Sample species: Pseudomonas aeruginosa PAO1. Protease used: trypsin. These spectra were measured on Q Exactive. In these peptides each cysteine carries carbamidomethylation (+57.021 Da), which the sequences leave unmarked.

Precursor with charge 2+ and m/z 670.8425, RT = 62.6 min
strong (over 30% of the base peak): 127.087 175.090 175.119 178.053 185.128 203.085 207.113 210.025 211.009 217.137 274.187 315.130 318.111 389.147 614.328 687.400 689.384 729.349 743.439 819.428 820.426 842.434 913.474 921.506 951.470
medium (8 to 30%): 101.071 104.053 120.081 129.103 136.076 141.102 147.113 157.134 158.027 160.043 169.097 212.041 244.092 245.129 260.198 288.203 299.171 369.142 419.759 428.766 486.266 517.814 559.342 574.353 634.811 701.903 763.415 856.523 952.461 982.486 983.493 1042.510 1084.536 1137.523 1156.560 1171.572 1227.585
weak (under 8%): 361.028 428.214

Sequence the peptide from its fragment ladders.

Neutral mass 1339.670 Da (precursor m/z 670.8425, 2+).

y series, read from the C-terminus, beginning at water plus a proton (19.018):
y1 175.119: +156.101 = R
y2 274.187: +99.068 = V
y4 486.266: +212.079 = a gap that fits D + P (order open)
y5 614.328: +128.062 = Q
y6 729.349: +115.021 = D
y7 842.434: +113.085 = L/I
y8 913.474: +71.040 = A
y9 1042.510: +129.036 = E
y10 1156.560: +114.050 = N
y11 1227.585: +71.025 = A
Step from the last y ion to MH+: 113.09 = L/I

b ladder as read from the N-terminus, with a proton (1.007) as the base:
b2 185.128: +184.121 = a gap that fits A + L/I (order open)
b3 299.171: +114.043 = N
b4 428.214: +129.043 = E
b 952.461: +524.247 = a gap that this step does not resolve
Step from the last b ion to MH+ less water: 370.21 = a gap that this step does not resolve

Joining the ladders at b 952.461 and y 486.266: 97.04 = P
Joining the ladders at b 952.461 and y 274.187: 115.04 = D

For the matched peptide, IANEALDQPDVR, the calculated mass is 1339.673 Da. Note that the steps do not separate L from I.

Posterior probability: 99%
Ions assigned:
* 913.474 = y8
* 842.434 = y7
* 729.349 = y6
* 274.187 = y2
* 614.328 = y5
* 175.119 = y1
* 185.128 = b2
* 315.130 = int ANE
* 486.266 = y4
* 1156.560 = y10
* 157.134 = a2
* 101.071 = Imm-Q
* 299.171 = b3
* 1227.585 = y11
* 1042.510 = y9
* 952.461 = b9
* 428.214 = b4